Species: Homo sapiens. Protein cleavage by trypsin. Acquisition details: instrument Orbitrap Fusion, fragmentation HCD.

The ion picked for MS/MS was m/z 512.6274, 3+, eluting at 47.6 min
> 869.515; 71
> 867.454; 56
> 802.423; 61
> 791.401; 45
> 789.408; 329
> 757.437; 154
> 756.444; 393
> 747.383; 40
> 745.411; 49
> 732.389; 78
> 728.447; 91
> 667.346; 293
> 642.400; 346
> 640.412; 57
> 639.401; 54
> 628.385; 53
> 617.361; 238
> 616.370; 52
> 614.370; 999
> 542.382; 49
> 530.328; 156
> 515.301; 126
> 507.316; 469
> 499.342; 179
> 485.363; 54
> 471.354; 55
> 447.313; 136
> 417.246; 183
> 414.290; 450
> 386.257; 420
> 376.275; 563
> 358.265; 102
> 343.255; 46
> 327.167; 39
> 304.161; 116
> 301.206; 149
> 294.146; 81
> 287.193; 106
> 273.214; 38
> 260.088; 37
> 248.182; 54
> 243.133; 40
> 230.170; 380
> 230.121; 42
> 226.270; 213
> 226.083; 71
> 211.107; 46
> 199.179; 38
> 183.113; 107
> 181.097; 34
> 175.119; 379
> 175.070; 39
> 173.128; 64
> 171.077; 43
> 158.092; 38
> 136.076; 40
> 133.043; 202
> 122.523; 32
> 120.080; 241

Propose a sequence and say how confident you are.
  [+229.1629]-ALVENLC[+57.0215]MK[+229.1629], very strong

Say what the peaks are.
376.275 y1 | 507.316 y2 | 414.290 b2 | 756.444 b5 | 230.170 cleaved tag | 642.400 b4 | 667.346 y3 | 133.043 immonium C(cam) | 301.206 b1 | 358.265 y1-H2O | 728.447 a5 | 485.363 a3 | 273.214 a1

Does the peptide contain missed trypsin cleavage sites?
There are none.

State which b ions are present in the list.
b1, b2, b4 and b5.